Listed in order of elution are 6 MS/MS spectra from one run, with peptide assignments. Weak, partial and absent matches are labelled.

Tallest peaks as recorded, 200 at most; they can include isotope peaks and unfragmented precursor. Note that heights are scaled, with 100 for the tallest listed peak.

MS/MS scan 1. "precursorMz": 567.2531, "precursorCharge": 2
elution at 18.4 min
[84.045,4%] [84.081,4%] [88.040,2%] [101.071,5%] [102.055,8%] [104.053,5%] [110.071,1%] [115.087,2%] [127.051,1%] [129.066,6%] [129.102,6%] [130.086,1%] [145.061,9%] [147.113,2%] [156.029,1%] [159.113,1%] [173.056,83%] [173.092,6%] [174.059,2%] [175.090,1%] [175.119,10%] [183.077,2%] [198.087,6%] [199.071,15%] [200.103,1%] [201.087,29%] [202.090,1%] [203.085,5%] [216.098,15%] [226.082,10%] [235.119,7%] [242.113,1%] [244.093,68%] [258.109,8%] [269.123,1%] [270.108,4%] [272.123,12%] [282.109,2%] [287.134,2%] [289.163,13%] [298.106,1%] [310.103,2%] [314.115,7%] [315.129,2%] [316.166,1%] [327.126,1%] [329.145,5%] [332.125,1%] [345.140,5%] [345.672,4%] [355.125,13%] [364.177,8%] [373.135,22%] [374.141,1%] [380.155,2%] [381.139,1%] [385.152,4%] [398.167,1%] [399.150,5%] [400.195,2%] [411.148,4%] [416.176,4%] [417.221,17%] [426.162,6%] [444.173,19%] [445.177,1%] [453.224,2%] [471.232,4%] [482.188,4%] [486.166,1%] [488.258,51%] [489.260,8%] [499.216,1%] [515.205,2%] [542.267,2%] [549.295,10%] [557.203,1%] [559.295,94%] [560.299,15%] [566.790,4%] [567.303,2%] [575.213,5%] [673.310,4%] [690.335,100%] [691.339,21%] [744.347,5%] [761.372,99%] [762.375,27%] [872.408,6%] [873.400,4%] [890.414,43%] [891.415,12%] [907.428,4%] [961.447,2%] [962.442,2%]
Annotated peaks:
y1: 175.119
y2: 289.163
y3: 417.221
y4: 488.258
y5: 559.295
y6: 690.335
y6^2: 345.672
y7: 761.372
y8: 890.414
y9: 961.447
b2: 173.056
b3: 244.093
b4: 373.135
b5: 444.173
b6: 575.213
y3-NH3: 400.195
y4-NH3: 471.232
y5-NH3: 542.267
y6-NH3: 673.310
y7-NH3: 744.347
y8-H2O: 872.408
b3-H2O: 226.082
b4-H2O: 355.125
b5-H2O: 426.162
b6-H2O: 557.203
a1: 88.040
a2: 145.061
a3: 216.098
a4: 345.140
a5: 416.176
internal-GA: 129.066
internal-AE-CO: 173.092
internal-AM-CO: 175.090
internal-AE-H2O: 183.077
internal-AQ: 200.103
internal-AE: 201.087
internal-AM: 203.085
internal-GAE: 258.109
internal-AEA: 272.123
internal-EAM-H2O: 314.115
internal-GAEA: 329.145
internal-EAM: 332.125
immonium E-H2O: 84.045
immonium Q: 101.071
immonium E: 102.055
immonium M: 104.053
b2 13C: 174.059
internal-AE 13C: 202.090
b4 13C: 374.141
b5 13C: 445.177
y4 13C: 489.260
y5 13C: 560.299
y6 13C: 691.339
y7 13C: 762.375
y8 13C: 891.415
y9 13C: 962.442
Best match: DGAEAMAAQNR
Estimated confidence: near certain
Close rivals: -
Monoisotopic mass: 1132.4931 Da
Bonds covered: 9 of 10
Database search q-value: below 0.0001
From protein: Uncharacterized protein (EHO51_14070, A0A3G8M6Z3)
Residues: 161-171

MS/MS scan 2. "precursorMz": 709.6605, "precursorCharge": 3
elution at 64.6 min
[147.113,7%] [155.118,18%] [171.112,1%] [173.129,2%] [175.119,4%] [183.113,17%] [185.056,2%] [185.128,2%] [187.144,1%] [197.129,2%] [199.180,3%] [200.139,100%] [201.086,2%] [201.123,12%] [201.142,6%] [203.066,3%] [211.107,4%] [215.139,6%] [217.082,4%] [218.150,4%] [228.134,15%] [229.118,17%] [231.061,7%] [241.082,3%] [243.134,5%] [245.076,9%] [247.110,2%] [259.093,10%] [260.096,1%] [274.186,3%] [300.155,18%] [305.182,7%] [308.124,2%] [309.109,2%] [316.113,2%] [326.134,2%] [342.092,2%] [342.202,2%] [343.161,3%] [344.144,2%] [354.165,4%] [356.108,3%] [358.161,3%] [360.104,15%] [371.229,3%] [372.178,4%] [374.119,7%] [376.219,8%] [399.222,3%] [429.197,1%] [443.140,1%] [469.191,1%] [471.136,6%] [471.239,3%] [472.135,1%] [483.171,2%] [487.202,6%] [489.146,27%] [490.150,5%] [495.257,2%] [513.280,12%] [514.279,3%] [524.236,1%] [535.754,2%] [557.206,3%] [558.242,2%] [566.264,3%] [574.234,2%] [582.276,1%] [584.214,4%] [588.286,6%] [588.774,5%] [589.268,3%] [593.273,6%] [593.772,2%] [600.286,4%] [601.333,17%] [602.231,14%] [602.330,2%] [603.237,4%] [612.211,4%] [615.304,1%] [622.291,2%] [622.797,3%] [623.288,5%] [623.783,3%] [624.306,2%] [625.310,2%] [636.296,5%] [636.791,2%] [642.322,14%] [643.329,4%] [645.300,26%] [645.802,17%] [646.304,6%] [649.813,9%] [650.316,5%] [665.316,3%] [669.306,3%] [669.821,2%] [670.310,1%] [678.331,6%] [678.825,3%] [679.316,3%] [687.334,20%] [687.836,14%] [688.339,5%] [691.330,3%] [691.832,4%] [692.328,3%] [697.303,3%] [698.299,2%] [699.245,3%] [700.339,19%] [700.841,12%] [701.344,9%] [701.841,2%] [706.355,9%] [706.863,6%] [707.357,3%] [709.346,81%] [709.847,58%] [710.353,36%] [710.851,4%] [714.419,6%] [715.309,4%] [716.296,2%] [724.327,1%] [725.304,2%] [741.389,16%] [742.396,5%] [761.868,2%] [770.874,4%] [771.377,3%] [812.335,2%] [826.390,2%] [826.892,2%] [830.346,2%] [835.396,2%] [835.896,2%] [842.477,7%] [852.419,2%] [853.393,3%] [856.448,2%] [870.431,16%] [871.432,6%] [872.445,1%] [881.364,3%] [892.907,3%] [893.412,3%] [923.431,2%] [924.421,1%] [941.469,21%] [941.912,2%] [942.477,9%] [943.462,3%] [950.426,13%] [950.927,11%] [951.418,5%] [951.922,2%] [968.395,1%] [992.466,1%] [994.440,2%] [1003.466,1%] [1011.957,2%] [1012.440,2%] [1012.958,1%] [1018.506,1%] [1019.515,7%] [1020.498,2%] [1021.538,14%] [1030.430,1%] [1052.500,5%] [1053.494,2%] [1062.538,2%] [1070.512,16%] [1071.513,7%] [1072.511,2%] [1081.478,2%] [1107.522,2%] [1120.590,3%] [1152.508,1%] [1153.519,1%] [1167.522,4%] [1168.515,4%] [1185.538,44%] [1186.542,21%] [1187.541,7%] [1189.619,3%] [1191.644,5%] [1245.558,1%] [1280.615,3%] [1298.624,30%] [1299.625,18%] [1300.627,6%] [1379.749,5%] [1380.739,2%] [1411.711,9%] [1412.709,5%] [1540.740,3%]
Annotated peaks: nothing assigned
Best match: no peptide assigned

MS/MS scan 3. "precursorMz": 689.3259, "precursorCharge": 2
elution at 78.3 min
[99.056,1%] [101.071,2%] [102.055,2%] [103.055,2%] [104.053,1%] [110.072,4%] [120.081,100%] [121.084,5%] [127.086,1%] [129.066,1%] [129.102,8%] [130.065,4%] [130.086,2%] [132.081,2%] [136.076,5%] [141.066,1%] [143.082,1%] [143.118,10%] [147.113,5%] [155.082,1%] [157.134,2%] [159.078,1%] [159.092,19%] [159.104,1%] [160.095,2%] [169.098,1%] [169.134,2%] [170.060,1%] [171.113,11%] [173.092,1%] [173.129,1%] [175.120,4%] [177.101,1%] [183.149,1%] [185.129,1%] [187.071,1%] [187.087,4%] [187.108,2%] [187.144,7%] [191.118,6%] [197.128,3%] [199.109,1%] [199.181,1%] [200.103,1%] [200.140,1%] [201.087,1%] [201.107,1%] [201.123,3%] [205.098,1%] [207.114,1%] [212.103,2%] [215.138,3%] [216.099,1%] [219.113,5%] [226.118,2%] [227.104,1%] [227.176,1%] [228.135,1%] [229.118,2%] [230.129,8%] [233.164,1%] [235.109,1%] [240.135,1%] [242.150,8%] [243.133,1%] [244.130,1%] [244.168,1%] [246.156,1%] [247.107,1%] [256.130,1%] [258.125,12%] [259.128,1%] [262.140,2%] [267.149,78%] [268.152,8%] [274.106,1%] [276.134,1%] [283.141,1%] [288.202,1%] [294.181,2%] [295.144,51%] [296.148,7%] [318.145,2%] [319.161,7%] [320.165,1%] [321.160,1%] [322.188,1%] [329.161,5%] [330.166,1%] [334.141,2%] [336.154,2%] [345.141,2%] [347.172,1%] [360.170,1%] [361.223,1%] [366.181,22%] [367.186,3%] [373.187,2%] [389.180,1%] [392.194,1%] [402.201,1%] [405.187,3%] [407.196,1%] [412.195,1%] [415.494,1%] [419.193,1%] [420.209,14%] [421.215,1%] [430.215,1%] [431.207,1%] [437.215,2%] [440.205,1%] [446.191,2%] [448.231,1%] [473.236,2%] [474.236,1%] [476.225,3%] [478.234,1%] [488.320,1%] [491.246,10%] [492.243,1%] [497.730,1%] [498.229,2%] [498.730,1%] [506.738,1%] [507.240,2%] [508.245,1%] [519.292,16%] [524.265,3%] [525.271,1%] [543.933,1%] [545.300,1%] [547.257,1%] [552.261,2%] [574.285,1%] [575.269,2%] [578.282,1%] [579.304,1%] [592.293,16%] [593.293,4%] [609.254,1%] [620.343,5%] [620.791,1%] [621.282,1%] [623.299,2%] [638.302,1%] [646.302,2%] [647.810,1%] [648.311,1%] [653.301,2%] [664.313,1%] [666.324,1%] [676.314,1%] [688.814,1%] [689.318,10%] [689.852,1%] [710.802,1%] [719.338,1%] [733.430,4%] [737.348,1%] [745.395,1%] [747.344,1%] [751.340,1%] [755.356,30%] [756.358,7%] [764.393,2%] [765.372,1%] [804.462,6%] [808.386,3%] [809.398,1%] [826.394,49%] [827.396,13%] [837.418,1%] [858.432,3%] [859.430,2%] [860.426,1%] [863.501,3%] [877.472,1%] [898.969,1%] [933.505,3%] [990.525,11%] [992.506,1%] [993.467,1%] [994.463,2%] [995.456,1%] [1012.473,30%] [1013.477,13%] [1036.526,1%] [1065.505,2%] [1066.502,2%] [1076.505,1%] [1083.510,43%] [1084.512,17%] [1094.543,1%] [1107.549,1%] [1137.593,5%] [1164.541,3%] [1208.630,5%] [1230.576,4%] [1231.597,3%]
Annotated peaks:
y1: 147.113
y2: 262.140
y3: 319.161
y9: 1083.510
y10: 1230.576
b2: 295.144
y1-H2O: 129.102
y1-NH3: 130.086
y2-H2O: 244.130
y9-H2O: 1065.505
b5-H2O: 621.282
a2: 267.149
internal-FS-CO: 207.114
internal-WA-CO: 230.129
internal-FS: 235.109
internal-WA: 258.125
internal-AYEK: 492.243
immonium E: 102.055
immonium F: 120.081
immonium Y: 136.076
immonium W: 159.092
immonium F 13C: 121.084
immonium W 13C: 160.095
internal-WA 13C: 259.128
a2 13C: 268.152
b2 13C: 296.148
y3 13C: 320.165
y9-H2O 13C: 1066.502
y9 13C: 1084.512
Best match: FFSWAYEKGDK
Estimated confidence: long shot
Close rivals: -
Another precursor seems to contribute: AVAFGEALTPQFK/2 at m/z 689.87, with b2 171.113, b3 242.150, y2 294.181, y4 519.292, y5 620.343, y7 804.462, y8 933.505, y9 990.525, y10 1137.593, y11 1208.630

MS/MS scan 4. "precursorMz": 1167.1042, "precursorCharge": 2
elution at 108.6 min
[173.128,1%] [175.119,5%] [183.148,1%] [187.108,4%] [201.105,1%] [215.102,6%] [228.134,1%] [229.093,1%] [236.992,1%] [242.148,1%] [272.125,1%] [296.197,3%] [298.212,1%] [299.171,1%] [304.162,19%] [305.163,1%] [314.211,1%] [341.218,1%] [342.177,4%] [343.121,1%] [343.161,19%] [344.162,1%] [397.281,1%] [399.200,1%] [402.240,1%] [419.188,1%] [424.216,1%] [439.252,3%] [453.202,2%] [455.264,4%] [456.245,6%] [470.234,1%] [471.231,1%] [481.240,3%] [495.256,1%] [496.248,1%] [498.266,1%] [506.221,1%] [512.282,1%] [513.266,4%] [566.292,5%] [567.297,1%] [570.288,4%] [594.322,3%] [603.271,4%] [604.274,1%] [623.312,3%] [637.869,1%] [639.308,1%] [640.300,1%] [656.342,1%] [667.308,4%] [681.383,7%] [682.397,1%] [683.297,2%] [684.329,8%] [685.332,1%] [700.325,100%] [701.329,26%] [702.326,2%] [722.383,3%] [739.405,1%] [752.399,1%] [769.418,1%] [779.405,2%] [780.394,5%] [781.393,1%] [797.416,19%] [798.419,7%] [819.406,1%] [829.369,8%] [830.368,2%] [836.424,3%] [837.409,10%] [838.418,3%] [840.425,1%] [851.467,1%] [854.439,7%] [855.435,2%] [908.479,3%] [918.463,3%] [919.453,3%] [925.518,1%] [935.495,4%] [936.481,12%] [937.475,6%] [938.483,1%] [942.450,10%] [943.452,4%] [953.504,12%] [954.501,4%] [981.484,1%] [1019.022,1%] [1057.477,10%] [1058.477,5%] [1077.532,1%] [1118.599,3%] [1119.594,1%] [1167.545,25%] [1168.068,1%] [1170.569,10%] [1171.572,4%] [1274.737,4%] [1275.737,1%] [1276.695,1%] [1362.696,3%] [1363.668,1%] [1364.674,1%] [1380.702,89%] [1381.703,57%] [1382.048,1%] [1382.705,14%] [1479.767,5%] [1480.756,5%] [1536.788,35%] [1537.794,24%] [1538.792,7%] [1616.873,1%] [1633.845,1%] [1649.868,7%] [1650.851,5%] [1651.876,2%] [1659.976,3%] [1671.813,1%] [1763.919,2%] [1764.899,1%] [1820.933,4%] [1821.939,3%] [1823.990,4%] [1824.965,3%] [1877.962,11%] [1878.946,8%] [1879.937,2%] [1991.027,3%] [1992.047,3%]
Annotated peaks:
y1: 175.119
y2: 304.162
y3: 419.188
y4: 506.221
y5: 603.271
y6: 700.325
y7: 829.369
y8: 942.450
y9: 1057.477
y10: 1170.569
y12: 1380.702
y13: 1479.767
y14: 1536.788
y15: 1649.868
y16: 1763.919
y17: 1820.933
y18: 1877.962
y19: 1991.027
b2: 215.102
b3: 343.161
b4: 456.245
b5: 513.266
b6: 570.288
b7: 684.329
b8: 797.416
b9: 854.439
b10: 953.504
y6-NH3: 683.297
y12-H2O: 1362.696
y12-NH3: 1363.668
b5-H2O: 495.256
b7-NH3: 667.308
b8-H2O: 779.405
b8-NH3: 780.394
b9-H2O: 836.424
b9-NH3: 837.409
b10-H2O: 935.495
b10-NH3: 936.481
a2: 187.108
a8: 769.418
internal-VQ: 228.134
internal-GGN: 229.093
internal-QL: 242.148
internal-QLG: 299.171
internal-VQL: 341.218
internal-LGGN: 342.177
internal-PILD: 439.252
internal-PILDLE: 681.383
y2 13C: 305.163
b3 13C: 344.162
y5 13C: 604.274
b7 13C: 685.332
y6 13C: 701.329
y6 13C2: 702.326
b8-NH3 13C: 781.393
b8 13C: 798.419
y7 13C: 830.368
b9-NH3 13C: 838.418
b9 13C: 855.435
y8 13C: 943.452
b10 13C: 954.501
y9 13C: 1058.477
y10 13C: 1171.572
y12-NH3 13C: 1364.674
y12 13C: 1381.703
y12 13C2: 1382.705
y14 13C: 1537.794
y14 13C2: 1538.792
y17 13C: 1821.939
Best match: DVQLGGNIGVPILDLEPPSDER
Estimated confidence: near certain
Close rivals: -
Monoisotopic mass: 2332.1911 Da
Bonds covered: 19 of 21
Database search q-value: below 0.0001

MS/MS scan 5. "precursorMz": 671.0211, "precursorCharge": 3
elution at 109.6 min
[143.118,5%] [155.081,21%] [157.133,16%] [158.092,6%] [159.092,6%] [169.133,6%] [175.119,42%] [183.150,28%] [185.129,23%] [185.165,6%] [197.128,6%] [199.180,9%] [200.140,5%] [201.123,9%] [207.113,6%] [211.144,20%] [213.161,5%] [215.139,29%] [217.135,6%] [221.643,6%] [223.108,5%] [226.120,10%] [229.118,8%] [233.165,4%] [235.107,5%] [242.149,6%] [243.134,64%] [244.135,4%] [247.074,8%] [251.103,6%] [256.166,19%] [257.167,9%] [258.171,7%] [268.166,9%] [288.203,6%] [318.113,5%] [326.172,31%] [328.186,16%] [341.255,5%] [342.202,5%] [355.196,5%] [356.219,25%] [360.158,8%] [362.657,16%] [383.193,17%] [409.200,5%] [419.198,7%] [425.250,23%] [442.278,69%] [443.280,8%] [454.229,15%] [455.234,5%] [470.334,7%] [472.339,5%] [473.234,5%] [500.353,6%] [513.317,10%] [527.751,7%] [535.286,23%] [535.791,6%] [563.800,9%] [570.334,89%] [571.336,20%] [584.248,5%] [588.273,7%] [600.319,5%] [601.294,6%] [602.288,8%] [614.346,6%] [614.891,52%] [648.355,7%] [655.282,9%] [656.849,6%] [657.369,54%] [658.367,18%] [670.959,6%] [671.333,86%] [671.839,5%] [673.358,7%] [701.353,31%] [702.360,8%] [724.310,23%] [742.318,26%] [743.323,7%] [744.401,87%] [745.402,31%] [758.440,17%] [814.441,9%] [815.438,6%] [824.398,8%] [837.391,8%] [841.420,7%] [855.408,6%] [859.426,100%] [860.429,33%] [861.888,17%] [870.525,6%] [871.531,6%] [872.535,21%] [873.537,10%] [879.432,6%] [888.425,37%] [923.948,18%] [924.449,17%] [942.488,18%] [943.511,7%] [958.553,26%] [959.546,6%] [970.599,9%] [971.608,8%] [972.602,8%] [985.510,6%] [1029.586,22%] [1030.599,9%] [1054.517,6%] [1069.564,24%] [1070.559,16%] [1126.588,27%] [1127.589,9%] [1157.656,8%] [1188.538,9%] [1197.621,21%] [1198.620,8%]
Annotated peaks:
y1: 175.119
y2: 288.203
y4: 442.278
y4^2: 221.643
y5: 513.317
y6: 570.334
y7: 657.369
y8: 744.401
y9: 859.426
y11: 1069.564
y11^2: 535.286
y12: 1126.588
y12^2: 563.800
y13: 1197.621
b2: 243.134
b3: 356.219
b6: 701.353
b7: 814.441
b9: 942.488
y1-NH3: 158.092
y4-NH3: 425.250
y9-H2O: 841.420
a2: 215.139
a6: 673.358
internal-GP: 155.081
internal-IA-CO: 157.133
internal-PL-CO: 183.150
internal-IA: 185.129
internal-LV-CO: 185.165
internal-LD-CO: 201.123
internal-PL: 211.144
internal-LV: 213.161
internal-AGP: 226.120
internal-LD: 229.118
internal-IAG: 242.149
internal-DM: 247.074
internal-GPL: 268.166
internal-PLD: 326.172
internal-LVD: 328.186
internal-ELV: 342.202
internal-DMI: 360.158
internal-GPLD: 383.193
b2 13C: 244.135
y4 13C: 443.280
y11^2 13C: 535.791
y6 13C: 571.336
y7 13C: 658.367
b6 13C: 702.360
y8 13C: 745.402
b7 13C: 815.438
y9 13C: 860.429
y11 13C: 1070.559
y12 13C: 1127.589
y13 13C: 1198.620
Best match: IELVDMIAGPLDSSGAPGLR
Estimated confidence: near certain
Close rivals: -
Monoisotopic mass: 2010.0456 Da
Bonds covered: 14 of 19
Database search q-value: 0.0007

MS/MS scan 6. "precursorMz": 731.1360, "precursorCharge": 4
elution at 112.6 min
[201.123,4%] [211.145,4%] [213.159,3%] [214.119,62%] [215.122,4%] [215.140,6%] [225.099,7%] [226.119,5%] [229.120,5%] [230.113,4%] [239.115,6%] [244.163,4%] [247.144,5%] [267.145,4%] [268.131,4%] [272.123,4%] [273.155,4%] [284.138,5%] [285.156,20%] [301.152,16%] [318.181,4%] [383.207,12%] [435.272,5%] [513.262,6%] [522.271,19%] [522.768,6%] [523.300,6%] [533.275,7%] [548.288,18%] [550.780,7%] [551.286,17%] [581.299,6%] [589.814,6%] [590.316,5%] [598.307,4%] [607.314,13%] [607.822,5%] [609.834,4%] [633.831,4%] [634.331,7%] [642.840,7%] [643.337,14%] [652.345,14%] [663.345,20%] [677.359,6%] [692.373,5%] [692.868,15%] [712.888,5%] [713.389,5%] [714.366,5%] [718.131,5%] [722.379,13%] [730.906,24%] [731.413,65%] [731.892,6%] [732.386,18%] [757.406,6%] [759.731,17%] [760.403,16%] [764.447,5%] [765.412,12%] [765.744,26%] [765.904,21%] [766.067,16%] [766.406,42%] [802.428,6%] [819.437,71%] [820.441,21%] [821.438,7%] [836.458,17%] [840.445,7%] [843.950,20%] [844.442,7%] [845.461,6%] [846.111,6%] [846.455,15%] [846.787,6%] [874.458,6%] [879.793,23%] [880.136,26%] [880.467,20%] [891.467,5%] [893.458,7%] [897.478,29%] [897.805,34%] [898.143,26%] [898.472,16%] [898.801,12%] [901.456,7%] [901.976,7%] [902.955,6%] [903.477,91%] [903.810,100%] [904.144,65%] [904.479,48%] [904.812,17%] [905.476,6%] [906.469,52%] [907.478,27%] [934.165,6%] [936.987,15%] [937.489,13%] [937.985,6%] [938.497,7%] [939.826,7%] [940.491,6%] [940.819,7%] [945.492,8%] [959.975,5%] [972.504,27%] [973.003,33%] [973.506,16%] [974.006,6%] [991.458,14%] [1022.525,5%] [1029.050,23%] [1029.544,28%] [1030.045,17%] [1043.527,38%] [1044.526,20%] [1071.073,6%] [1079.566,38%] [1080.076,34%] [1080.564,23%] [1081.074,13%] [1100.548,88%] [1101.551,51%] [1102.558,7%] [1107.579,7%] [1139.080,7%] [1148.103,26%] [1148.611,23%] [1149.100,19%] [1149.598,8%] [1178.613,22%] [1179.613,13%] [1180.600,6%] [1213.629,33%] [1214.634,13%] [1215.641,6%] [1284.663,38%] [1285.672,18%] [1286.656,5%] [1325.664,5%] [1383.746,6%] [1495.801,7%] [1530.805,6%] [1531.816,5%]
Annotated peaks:
y3: 435.272
y6: 722.379
y7: 819.437
y8: 906.469
y9: 1043.527
y9^2: 522.271
y10: 1100.548
y10^2: 550.780
y11: 1213.629
y11^2: 607.314
y12: 1284.663
y12^2: 642.840
y13: 1383.746
y13^2: 692.373
y14: 1530.805
y14^2: 765.904
y16^2: 843.950
y17^2: 901.456
y18^2: 936.987
y19^2: 972.504
y20^2: 1029.050
y21^2: 1079.566
y22^2: 1148.103
y22^3: 765.744
y25^3: 846.111
y26^3: 879.793
y27^3: 903.477
b2: 214.119
b3: 285.156
y5-NH3: 634.331
y9-H2O^2: 513.262
y11-H2O^2: 598.307
y12-H2O^2: 633.831
y14-NH3^2: 757.406
y21-NH3^2: 1071.073
y22-H2O^2: 1139.080
b3-H2O: 267.145
b3-NH3: 268.131
b18-NH3^2: 846.455
internal-TL: 215.140
internal-HS: 225.099
internal-ATG: 230.113
internal-HT: 239.115
internal-VF: 247.144
internal-DGV: 272.123
internal-ATGA: 301.152
internal-FVA: 318.181
b2 13C: 215.122
y9^2 13C: 522.768
y7 13C: 820.441
y7 13C2: 821.438
y27^3 13C: 903.810
y27^3 13C2: 904.144
y27^3 13C3: 904.479
y8 13C: 907.478
y18^2 13C: 937.489
y18^2 13C2: 937.985
y19^2 13C: 973.003
y19^2 13C2: 973.506
y19^2 13C3: 974.006
y20^2 13C: 1029.544
y20^2 13C2: 1030.045
y9 13C: 1044.526
y21^2 13C: 1080.076
y10 13C: 1101.551
y10 13C2: 1102.558
y22^2 13C: 1148.611
y11 13C: 1214.634
y11 13C2: 1215.641
y12 13C: 1285.672
y14 13C: 1531.816
Best match: NVATGAIHTLAADGVFVAIGHSPASELFR
Estimated confidence: near certain
Close rivals: -
Monoisotopic mass: 2920.5195 Da
Bonds covered: 20 of 28
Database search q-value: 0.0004
From protein: Thioredoxin reductase (trxB, A0A3G8M4D4)
Residues: 223-251

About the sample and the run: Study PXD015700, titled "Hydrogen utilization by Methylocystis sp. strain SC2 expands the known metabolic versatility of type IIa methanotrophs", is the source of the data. This one is from Methylocystis hydrogenophila. Sample details: strain: SC2; material: cells. The proteins had been digested by trypsin. Data were collected on Q Exactive.